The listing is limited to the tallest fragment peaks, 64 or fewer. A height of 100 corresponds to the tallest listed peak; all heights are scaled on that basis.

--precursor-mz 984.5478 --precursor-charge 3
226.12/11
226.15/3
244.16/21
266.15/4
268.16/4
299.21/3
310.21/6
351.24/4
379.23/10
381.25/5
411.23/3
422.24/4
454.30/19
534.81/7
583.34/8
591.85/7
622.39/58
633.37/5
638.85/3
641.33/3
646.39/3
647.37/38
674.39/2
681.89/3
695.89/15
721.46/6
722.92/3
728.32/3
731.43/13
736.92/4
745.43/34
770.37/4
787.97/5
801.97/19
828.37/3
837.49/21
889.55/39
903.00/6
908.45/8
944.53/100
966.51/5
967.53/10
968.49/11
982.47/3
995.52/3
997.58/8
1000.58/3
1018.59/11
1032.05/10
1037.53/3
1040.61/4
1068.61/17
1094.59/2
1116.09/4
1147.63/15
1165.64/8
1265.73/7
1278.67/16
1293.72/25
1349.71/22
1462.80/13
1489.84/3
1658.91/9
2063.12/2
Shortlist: {"KAVTKRSPEAPQPVIAMEEPAVPAPLPK": "99%"}
Chemical formula: C133H223N35O38S; Calculated monoisotopic mass: 2950.6314 Da; Explained intensity: 73%; Bond coverage: 16 of 27
Peak identities: 244.16: y2, 454.30: y4, 622.39: y6, 721.46: y7, 889.55: y9, 1018.59: y10, 1147.63: y11, 1278.67: y12, 1349.71: y13, 1462.80: y14, 1658.91: y16, 299.21: b3, 997.58: b9, 1068.61: b10, 534.81: b10^2, 583.34: b11^2, 1293.72: b12, 647.37: b12^2, 695.89: b13^2, 1489.84: b14, 745.43: b14^2, 801.97: b15^2, 837.49: b16^2, 903.00: b17^2, 967.53: b18^2, 1032.05: b19^2, 1116.09: b21^2, 1165.64: b22^2, 226.15: y2-H2O, 1000.58: y10-H2O, 638.85: b12-NH3^2, 736.92: b14-NH3^2, 1040.61: a10, 1265.73: a12, 226.12: internal PQ, 266.15: internal PAP, 268.16: internal PAV, 310.21: internal PVI, 379.23: internal PAPL, 381.25: internal PVIA, 422.24: internal PQPV, 641.33: internal PVIAME

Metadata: The sample was sourced from Homo sapiens. Proteomic study of a single rheumatoid arthritis patient with inadequate response to DMARDs, sampled before and after 4 months of IL6 receptor inhibition with tocilizumab. Five leukocyte populations (CD14, CD4, CD8, CD19, CD56) were isolated by positive enrichment and profiled, with three replicate runs per population and time point. Leukocyte subsets isolated from blood by positive magnetic enrichment of CD14, CD4, CD8, CD19 and CD56; quantitative proteome analysis by LC-MS/MS on a Q Exactive. Sample details: clinical group: rheumatoid arthritis; material: CD14+ monocytes; method: LC-MS/MS Q Exactive. Enzymatic digestion was performed using trypsin. Peptides were fragmented with HCD.